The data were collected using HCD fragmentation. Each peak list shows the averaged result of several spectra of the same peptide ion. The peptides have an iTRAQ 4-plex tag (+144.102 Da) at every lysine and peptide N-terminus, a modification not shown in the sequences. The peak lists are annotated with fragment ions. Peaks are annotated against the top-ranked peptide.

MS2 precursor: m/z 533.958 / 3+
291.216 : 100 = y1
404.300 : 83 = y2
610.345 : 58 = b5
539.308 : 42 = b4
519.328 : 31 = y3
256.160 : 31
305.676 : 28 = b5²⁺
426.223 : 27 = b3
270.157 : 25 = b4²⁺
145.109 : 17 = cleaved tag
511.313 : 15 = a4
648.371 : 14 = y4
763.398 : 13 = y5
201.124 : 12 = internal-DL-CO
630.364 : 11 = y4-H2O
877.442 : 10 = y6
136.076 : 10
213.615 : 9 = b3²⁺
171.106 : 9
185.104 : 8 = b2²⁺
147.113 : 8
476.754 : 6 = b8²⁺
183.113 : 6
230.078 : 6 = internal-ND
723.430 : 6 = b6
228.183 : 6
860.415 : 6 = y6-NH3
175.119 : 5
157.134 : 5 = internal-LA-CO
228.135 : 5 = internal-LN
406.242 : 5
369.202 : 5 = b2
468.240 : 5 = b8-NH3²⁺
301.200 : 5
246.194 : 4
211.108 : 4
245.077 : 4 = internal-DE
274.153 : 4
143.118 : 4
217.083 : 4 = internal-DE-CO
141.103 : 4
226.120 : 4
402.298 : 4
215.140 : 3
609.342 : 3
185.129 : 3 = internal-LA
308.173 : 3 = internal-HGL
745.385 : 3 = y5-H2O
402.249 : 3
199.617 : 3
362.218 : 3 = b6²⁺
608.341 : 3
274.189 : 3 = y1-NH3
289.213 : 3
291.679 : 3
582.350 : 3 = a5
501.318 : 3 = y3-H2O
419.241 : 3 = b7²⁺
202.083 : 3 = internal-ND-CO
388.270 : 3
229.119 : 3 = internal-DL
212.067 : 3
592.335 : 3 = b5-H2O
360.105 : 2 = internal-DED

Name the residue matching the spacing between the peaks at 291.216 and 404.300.
The step is 113.084; leucine or isoleucine (L/I) has residue mass 113.084 and matches it.

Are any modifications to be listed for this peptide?
No modification to report.

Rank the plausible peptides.
- SHGLALNDEDLK: 99%